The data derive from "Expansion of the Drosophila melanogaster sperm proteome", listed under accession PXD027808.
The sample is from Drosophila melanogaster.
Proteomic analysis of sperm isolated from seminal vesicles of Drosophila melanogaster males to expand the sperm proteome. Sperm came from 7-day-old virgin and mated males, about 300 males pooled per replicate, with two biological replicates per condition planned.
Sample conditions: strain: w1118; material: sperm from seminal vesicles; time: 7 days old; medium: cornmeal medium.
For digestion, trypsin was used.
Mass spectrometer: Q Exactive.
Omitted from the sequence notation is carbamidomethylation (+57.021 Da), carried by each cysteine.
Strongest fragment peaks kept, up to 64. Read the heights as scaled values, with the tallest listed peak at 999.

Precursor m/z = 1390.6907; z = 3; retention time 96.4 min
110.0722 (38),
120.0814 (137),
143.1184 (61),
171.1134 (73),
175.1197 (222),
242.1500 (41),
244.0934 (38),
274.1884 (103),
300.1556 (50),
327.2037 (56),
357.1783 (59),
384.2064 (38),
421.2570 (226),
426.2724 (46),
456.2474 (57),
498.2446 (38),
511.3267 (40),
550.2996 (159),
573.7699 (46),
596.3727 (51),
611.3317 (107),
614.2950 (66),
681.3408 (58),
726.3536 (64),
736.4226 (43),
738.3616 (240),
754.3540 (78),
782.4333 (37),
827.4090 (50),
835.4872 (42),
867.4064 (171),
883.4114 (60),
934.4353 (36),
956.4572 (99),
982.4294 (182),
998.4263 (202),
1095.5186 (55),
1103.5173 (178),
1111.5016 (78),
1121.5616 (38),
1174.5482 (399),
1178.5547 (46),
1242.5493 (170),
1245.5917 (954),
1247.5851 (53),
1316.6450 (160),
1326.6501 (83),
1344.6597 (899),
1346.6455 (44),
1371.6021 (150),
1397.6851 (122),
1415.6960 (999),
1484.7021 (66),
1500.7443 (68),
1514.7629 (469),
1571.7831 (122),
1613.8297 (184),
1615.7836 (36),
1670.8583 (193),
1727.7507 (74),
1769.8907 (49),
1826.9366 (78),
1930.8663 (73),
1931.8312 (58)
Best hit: VFHNIDTEFAAVAVVGVGLEGIGFNELEM[+15.9949]LDEGMEFVR
Match probability: 90%
Chemical formula: C187H285N45O59S2; Theoretical neutral mass: 4169.0126 Da; Explained intensity: 84%; Precursor neutral mass: 4169.050 Da
Explained peaks:
ion	m/z
H immonium	110.0722
F immonium	120.0814
int. AV-28	143.1184
int. AV	171.1134
y1	175.1197
int. AAV	242.1500
int. NE	244.0934
y2	274.1884
int. GLE	300.1556
int. AVVG	327.2037
int. NEL	357.1783
b3	384.2064
y3	421.2570
b4	498.2446
y4	550.2996
b5	611.3317
b11-18^2	614.2950
y5	681.3408
b6	726.3536
y6	738.3616
b7	827.4090
y7	867.4064
b8	956.4572
y8	982.4294
y9	1095.5186
b9	1103.5173
b10	1174.5482
y10-64	1178.5547
y10	1242.5493
b11	1245.5917
b12-18	1326.6501
b12	1344.6597
y11	1371.6021
b13-18	1397.6851
b13	1415.6960
y12	1484.7021
b14	1514.7629
b15	1613.8297
b16	1670.8583
y14	1727.7507
b18	1826.9366
y16	1931.8312